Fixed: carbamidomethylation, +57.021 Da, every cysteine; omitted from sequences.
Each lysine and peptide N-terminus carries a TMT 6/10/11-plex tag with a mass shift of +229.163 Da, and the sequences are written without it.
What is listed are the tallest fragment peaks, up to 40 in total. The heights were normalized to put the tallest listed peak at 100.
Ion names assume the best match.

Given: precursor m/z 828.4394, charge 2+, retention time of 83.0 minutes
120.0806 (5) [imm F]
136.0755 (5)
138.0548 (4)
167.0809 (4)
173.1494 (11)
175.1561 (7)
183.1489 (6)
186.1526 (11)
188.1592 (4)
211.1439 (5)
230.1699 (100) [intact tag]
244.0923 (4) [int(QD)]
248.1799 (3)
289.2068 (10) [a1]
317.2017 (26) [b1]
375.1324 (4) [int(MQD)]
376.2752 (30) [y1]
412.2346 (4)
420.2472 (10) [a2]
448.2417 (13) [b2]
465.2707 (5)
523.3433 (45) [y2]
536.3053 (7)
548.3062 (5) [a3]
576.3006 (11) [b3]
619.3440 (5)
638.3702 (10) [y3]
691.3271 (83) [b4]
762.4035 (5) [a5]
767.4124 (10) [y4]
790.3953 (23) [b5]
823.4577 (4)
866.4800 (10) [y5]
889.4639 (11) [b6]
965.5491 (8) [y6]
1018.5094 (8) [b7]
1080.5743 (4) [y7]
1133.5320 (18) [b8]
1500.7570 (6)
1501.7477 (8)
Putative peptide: SMQDVVEDFK
ID confidence: 99%
Mods: only the fixed ones
Formula: C67[13C]8H120N14[15N]2O23S
Precursor error: +0.0 ppm
Cleavages seen: 9 of 9
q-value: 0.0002
Species: Homo sapiens
Order not fixed by the main ion series: none

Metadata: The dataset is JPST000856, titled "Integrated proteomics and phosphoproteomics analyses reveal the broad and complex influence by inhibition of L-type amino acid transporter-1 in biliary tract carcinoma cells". Material from Homo sapiens was analysed. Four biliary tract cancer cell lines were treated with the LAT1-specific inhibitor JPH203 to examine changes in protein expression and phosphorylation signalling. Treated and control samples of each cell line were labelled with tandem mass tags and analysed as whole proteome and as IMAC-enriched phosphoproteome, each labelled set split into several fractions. The protease used was trypsin. Data were collected on Q Exactive.